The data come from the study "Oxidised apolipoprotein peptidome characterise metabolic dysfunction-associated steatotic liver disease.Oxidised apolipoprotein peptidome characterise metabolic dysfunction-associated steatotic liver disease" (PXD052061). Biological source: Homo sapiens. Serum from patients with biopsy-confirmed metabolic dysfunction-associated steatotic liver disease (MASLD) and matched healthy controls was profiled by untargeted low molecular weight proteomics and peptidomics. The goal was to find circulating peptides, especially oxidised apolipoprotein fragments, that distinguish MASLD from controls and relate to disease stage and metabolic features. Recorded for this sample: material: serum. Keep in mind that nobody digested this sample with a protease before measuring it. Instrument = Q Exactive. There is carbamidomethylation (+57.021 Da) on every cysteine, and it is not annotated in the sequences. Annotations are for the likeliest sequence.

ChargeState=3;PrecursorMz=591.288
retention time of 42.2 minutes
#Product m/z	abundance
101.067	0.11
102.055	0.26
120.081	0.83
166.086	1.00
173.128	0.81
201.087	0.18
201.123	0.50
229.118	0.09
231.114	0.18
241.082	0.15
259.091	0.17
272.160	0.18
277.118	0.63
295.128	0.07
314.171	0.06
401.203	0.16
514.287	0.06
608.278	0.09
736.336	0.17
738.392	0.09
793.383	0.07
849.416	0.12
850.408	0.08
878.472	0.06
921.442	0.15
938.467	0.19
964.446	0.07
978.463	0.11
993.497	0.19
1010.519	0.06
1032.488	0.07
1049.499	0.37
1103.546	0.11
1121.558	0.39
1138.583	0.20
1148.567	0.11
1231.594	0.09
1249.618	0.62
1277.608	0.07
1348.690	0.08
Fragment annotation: y1 +F (166.086), y2 +E (295.128), b2 +SL (201.123), b3 +A (272.160), b4 +E (401.203), b5 +L (514.287), b9 (878.472), b10 +D (993.497), b11 +Q (1121.558), b12 +Q (1249.618), b13 +V (1348.690), y2-H2O (277.118), b11-H2O (1103.546), b12-H2O (1231.594), a2 (173.128), internal-AE (201.087), internal-LD (229.118), internal-EE-H2O (241.082), internal-EE (259.091), internal-LAE (314.171), imm E (102.055), imm F (120.081)
Proposed peptide: SLAELGGHLDQQVEEF (confidence 99%)
Chemical formula: C77H118N20O28
Theoretical neutral mass: 1770.8424 Da
Intensity explained: 74%
Bonds covered: 11 of 15
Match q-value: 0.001
Organism: Homo sapiens
Precursor neutral mass: 1770.842 Da
Order not shown by the fragments: S1-L2, G6-L9